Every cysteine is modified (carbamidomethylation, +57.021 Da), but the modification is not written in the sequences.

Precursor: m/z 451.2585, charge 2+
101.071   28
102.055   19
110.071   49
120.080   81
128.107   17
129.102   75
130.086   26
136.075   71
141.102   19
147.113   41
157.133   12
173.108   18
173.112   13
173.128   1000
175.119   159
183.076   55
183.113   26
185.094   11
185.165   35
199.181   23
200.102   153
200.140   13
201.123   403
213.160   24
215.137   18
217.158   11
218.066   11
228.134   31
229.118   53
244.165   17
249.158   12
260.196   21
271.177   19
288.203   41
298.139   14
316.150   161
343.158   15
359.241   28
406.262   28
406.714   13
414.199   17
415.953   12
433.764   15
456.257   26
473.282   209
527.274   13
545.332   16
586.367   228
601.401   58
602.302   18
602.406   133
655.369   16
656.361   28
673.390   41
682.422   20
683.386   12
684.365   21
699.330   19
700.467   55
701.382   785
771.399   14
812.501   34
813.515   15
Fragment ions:
ion	m/z
a2	173.128
y1	175.119
b2-H2O	183.113
internal-IN-CO	200.140
b2	201.123
internal-IN	228.134
internal-LD	229.118
y2-NH3	271.177
y2	288.203
b3-H2O	298.139
b3	316.150
internal-DIN	343.158
y3	359.241
internal-DINA	414.199
y4-NH3	456.257
y4	473.282
y5	586.367
y6-H2O	683.386
y6-NH3	684.365
ID: SLDINALR
Est. probability: 0.99
Also possible: -
Calculated mass: 900.5029 Da
Mass error: -0.5 ppm
Organism: Cricetulus griseus
Observed mass: 900.502 Da

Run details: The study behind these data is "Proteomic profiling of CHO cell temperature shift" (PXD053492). Sample organism: Cricetulus griseus. Experimental condition: strain: CHO-K1 (monoclonal antibody producing); material: cells; medium: SFM-II; treatment: 37 °C (no shift). The enzyme used for digestion was trypsin. Recorded with HCD fragmentation (instrument: Orbitrap Eclipse).